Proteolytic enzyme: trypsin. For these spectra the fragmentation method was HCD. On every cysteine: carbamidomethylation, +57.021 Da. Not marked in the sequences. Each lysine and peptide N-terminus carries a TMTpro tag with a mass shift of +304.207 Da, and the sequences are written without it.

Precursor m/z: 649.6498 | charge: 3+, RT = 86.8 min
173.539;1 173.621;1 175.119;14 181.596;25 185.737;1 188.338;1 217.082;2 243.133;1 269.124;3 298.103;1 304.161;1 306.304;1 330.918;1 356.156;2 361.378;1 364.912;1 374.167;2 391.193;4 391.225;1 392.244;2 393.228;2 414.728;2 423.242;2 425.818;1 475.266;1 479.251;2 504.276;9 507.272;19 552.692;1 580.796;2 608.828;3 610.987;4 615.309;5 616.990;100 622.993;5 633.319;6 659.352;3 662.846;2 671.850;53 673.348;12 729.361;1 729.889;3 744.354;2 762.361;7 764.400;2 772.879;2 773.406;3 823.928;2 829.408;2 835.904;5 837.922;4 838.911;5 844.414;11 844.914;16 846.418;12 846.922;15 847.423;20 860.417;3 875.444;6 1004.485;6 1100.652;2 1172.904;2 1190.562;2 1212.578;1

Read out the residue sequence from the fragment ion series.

The precursor has m/z 649.6498 and charge 3+, which gives a neutral mass of 1945.928 Da.

With water plus a proton (19.018) as the starting point, the y ladder from the C-terminus reads:
y1 175.119: +156.101 = R
y2 304.161: +129.042 = E
y3 391.193: +87.032 = S
y4 504.276: +113.083 = L/I
y5 633.319: +129.043 = E
y6 762.361: +129.042 = E
y7 875.444: +113.083 = L/I
y8 1004.485: +129.041 = E
From the final y ion to the full peptide (MH+): 942.45 = a gap that this step does not resolve

Beginning at a proton (1.007), read the b ions from the N-terminus:
b1 392.244: +391.237 = S with the terminal +304.21
b2 507.272: +115.028 = D

Across the two ladders, b 507.272 to the complement of y 1004.485: 436.19 = a gap that this step does not resolve

So far the sequence reads SD[436.19 Da]ELEELSER, with masses in place of the unread parts. Read L as L or I.

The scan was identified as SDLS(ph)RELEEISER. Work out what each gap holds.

436.19 = LS(ph)R (calculated 436.184)
Whole peptide: calculated 1945.932 Da, measured 1945.928.

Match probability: 0.99
Peak annotations:
p-H3PO4+++ 616.99
y11-H3PO4++ 671.85
b2 507.27
y1 175.12
b9-H3PO4++ 673.35
y4 504.28
y6 762.36
y8 1004.49
y5 633.32
y7 875.44
y5-H2O 615.31
b12-H3PO4++ 837.92
y3 391.19
b8-H3PO4++ 608.83
b11-H3PO4++ 773.41
b10-H3PO4++ 729.89
y3-NH3 374.17
y9++ 580.80
b5-H3PO4++ 423.24
b1 392.24
y6-H2O 744.35
int(SE) 217.08
y12-H3PO4++ 729.36
int(EL) 243.13
y2 304.16